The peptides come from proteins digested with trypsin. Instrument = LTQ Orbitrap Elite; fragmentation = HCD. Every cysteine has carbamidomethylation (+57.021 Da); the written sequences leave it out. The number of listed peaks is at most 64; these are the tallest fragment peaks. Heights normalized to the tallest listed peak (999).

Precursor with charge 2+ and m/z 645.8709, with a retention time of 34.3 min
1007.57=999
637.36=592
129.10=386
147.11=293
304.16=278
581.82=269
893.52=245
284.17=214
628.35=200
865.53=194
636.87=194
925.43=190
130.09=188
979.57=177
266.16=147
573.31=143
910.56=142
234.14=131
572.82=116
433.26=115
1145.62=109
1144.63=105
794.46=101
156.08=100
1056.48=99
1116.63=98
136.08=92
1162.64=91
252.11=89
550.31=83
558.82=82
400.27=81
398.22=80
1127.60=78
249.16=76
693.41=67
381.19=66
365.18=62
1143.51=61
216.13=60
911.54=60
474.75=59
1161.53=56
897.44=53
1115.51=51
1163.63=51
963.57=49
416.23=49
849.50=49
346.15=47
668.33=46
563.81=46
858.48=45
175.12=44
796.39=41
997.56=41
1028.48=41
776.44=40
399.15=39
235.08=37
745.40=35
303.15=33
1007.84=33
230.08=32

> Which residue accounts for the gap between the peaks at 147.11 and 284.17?
The residue mass of histidine (H) is 137.06, which matches the gap of 137.06.

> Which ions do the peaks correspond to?
- y1-H2O, 129.10
- y1-NH3, 130.09
- immonium Y, 136.08
- y1, 147.11
- a2, 249.16
- int NH, 252.11
- y2-H2O, 266.16
- y2, 284.17
- y3-NH3, 381.19
- y3, 398.22
- b3-NH3, 416.23
- b3, 433.26
- b9-H2O 2+, 563.81
- b9 2+, 572.82
- precursor-H2O 2+, 636.87
- precursor-NH3 2+, 637.36
- b5, 693.41
- y6, 745.40
- b6-H2O, 776.44
- b6, 794.46
- y7, 858.48
- a7, 865.53
- b7, 893.52
- a8, 979.57
- y8-NH3, 997.56
- b8, 1007.57
- a9, 1116.63
- b9-NH3, 1127.60
- b9, 1144.63

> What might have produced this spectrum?
LYRIFTVNHK [99%]

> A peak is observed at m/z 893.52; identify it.
It is b7 at m/z 893.52: the first 7 residues (LYRIFTV), charge 1+.

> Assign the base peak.
Assignment for m/z 1007.57: b8, i.e. the first 8 residues (LYRIFTVN), charge 1+.